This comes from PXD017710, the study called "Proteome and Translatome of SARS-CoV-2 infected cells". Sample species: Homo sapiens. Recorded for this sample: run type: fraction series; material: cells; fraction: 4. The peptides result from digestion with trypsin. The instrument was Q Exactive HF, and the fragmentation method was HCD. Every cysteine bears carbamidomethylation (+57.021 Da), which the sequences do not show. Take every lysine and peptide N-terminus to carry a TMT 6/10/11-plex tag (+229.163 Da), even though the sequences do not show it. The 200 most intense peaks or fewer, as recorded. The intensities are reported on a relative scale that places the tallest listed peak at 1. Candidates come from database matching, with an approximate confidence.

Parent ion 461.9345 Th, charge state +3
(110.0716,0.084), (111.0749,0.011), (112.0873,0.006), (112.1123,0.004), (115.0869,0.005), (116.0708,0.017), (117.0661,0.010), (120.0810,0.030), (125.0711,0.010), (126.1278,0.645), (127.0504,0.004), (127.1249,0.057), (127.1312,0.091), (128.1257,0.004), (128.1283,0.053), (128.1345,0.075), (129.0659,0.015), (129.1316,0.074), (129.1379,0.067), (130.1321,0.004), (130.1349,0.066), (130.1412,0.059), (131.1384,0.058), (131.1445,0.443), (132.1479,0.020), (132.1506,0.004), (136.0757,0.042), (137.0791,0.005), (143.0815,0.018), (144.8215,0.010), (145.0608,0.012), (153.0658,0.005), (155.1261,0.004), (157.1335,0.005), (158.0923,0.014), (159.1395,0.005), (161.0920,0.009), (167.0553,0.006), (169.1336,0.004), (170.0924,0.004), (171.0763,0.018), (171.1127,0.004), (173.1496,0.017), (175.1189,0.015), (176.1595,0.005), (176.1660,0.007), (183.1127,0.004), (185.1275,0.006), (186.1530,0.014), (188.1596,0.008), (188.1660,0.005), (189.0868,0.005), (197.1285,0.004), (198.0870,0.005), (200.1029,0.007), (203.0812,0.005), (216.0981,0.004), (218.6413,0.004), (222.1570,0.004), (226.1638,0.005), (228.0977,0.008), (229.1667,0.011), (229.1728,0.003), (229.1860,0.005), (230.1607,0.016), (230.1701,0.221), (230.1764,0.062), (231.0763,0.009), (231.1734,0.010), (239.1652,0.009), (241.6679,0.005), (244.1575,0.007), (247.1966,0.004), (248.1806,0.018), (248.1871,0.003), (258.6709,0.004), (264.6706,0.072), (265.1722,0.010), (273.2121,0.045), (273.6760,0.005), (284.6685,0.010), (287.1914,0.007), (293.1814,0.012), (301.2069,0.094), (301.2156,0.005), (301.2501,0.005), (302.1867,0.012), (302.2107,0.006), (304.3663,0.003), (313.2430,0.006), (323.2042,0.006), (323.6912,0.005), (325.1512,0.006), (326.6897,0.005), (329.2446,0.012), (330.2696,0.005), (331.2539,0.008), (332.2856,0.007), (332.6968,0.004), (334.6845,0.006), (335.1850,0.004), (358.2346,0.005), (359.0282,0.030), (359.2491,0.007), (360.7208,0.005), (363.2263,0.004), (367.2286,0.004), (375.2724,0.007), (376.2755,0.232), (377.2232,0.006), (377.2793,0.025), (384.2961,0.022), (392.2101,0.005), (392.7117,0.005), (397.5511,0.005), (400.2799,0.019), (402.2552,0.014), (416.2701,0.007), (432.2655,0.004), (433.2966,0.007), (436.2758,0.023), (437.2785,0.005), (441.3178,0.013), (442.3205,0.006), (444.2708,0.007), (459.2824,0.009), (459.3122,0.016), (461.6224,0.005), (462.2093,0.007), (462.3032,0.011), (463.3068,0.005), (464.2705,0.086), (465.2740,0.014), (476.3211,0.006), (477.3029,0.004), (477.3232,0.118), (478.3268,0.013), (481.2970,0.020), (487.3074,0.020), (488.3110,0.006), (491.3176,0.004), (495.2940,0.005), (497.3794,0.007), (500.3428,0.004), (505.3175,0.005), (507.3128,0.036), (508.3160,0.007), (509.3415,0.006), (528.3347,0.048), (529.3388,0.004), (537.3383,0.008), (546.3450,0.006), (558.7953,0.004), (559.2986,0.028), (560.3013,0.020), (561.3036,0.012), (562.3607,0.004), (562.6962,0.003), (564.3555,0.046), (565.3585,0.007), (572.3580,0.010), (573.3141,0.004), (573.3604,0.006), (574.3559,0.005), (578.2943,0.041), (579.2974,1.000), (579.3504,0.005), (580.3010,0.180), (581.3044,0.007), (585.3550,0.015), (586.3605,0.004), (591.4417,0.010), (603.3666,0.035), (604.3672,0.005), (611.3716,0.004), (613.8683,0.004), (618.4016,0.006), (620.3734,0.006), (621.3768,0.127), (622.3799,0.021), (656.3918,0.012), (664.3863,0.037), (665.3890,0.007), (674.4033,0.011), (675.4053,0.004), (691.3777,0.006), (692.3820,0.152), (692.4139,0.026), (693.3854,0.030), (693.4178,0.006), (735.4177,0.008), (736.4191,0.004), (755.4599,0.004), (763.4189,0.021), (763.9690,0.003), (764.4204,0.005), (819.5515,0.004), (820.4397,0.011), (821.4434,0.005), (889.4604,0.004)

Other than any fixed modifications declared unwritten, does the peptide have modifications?
No modifications to list.

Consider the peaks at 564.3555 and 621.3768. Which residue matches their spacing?
The distance between the peaks is 57.0213, which fits the residue mass of glycine (G), 57.0215.

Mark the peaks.
117.07 -> GS-CO internal, 126.13 -> reporter ion, 127.05 -> GS-H2O internal, 127.12 -> reporter ion, 127.13 -> reporter ion, 128.13 -> reporter ion, 128.13 -> reporter ion, 128.13 -> reporter ion, 129.07 -> AG internal, 129.13 -> reporter ion, 129.14 -> reporter ion, 130.13 -> reporter ion, 130.13 -> reporter ion, 130.14 -> reporter ion, 131.14 -> reporter ion, 131.14 -> reporter ion, 132.15 -> reporter ion M+1, 136.08 -> imm Y, 137.08 -> imm Y M+1, 145.06 -> GS internal, 157.13 -> IA-CO internal, 161.09 -> ST-CO internal, 171.08 -> ST-H2O internal, 185.13 -> IA internal, 189.09 -> ST internal, 198.09 -> AGS-H2O internal, 216.10 -> AGS internal, 230.16 -> y2-H2O^2+, 230.17 -> intact tag, 231.17 -> intact tag M+1, 239.17 -> y2^2+, 273.21 -> a1, 273.68 -> y3-H2O^2+, 301.21 -> b1, 302.19 -> y4-H2O^2+, 359.25 -> y1-NH3, 376.28 -> y1, 377.28 -> y1 M+1, 436.28 -> a2, 437.28 -> a2 M+1, 459.31 -> y2-H2O, 464.27 -> b2, 465.27 -> b2 M+1, 477.32 -> y2, 478.33 -> y2 M+1, 546.35 -> y3-H2O, 564.36 -> y3, 565.36 -> y3 M+1, 579.30 -> b3, 580.30 -> b3 M+1, 581.30 -> b3 M+2, 603.37 -> y4-H2O, 604.37 -> y4-H2O M+1, 621.38 -> y4, 622.38 -> y4 M+1, 664.39 -> a4, 665.39 -> a4 M+1, 674.40 -> y5-H2O, 675.41 -> y5-H2O M+1, 692.38 -> b4, 692.41 -> y5, 693.39 -> b4 M+1, 693.42 -> y5 M+1, 763.42 -> b5, 764.42 -> b5 M+1, 820.44 -> b6, 821.44 -> b6 M+1, 889.46 -> b7-H2O

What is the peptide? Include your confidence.
1) AYDIAGSTK [almost certain, 99%]

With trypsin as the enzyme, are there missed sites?
It has none.